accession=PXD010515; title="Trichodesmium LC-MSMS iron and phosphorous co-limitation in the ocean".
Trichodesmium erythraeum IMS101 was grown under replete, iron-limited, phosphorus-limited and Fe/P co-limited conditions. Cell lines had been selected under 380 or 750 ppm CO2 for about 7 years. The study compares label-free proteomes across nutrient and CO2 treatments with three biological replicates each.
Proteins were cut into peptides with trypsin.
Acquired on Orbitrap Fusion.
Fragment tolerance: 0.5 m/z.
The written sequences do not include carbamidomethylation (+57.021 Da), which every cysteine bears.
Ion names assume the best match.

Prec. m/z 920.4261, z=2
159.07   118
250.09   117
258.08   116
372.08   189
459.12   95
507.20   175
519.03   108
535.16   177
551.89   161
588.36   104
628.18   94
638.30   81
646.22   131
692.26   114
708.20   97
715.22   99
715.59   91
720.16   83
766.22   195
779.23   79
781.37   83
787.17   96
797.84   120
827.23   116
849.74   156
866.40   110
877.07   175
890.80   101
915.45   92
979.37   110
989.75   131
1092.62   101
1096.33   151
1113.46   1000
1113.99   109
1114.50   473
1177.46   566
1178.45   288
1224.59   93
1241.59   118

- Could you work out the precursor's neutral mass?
  1838.838 Da. Working: subtract the proton mass 1.00728 from the m/z, then multiply by 2.

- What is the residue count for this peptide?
  Number of residues: 16.

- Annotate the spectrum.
  692.26 is y6, 779.23 is y7, 979.37 is y9, 1177.46 is y11, 827.23 is y15++, 258.08 is b2, 372.08 is b3, 535.16 is b4, 646.22 is b5-NH3, 507.20 is a4, 1178.45 is y11 isotope

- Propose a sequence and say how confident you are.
  1) WANYQPTSLSGGM[+15.9949]QQR, 99%

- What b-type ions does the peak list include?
  b2, b3 and b4.